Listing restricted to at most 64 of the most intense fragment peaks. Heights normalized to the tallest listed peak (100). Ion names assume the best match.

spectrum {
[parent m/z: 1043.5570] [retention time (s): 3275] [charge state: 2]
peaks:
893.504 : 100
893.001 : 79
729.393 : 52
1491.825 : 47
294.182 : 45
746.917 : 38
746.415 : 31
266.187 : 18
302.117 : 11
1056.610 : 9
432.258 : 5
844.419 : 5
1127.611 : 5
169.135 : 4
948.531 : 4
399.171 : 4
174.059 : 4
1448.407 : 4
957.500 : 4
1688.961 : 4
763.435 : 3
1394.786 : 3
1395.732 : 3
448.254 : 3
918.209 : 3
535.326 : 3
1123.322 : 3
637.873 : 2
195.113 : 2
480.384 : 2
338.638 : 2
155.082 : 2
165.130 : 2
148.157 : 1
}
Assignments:
y4 432.258
y7 +PAE 729.393
y8 +D 844.419
y9 +L 957.500
y11 +GL 1127.611
y15 1491.825
y15++ 746.415
y18++ +PPV 893.001
b1 +(+42.01)-M 174.059
b2 +Q 302.117
b3 +P 399.171
PG internal 155.082
PP internal 195.113
PPV internal 294.182
PPVPG internal 448.254
PGPLGL internal 535.326
y15++ iso1 746.917
y18++ iso1 893.504
Suggested sequence: (+42.01)-MQPPVPGPLGLLDPAEGLSR
Confidence: confident
Could also be: n/a
Molecular formula: C93H152N24O28S | Calculated mass: 2085.0929 Da | Error: +3.2 ppm | Bonds covered: 9 of 19 | Neutral mass: 2085.099 Da

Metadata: Sample: Homo sapiens. Digestion: trypsin. Fragmentation method: HCD.